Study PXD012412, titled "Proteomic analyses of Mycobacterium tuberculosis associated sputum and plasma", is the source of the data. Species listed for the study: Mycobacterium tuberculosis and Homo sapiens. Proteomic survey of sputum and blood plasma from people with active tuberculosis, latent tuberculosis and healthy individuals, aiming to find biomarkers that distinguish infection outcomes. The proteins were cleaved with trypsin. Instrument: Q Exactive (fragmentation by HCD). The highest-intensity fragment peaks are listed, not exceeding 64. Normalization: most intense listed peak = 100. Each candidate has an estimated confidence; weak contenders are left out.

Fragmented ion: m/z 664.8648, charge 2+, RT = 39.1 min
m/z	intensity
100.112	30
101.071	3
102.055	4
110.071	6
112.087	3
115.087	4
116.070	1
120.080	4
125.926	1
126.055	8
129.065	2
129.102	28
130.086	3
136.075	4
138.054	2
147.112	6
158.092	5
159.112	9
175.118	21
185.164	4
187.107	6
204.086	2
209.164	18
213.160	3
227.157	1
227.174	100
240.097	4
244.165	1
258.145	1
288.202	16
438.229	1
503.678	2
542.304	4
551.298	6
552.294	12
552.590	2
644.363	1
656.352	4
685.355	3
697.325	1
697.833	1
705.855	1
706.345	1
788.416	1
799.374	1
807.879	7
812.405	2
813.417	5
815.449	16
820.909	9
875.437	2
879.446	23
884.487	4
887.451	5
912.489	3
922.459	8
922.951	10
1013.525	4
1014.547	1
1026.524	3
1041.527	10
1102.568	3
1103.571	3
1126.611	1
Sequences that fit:
- SVVRNEQVEIR	0.99
PTMs: none; Theoretical neutral mass: 1327.7208 Da; Explained intensity: 23%; Cleavages seen: 7 of 10; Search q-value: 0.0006; Specificity: one end was not made by the enzyme; Order not fixed by the main ion series: S1-V2, V3-R4, N5-E6
Fragment assignments: 101.071 is immonium Q | 102.055 is immonium E | 112.087 is immonium R-NH3 | 158.092 is y1-NH3 | 159.112 is a2 | 175.118 is y1 | 187.107 is b2 | 288.202 is y2 | 644.363 is y5 | 656.352 is precursor-NH3++ | 685.355 is b6 | 813.417 is b7 | 884.487 is a8 | 887.451 is y7 | 912.489 is b8 | 1013.525 is a9 | 1026.524 is y8-NH3 | 1041.527 is b9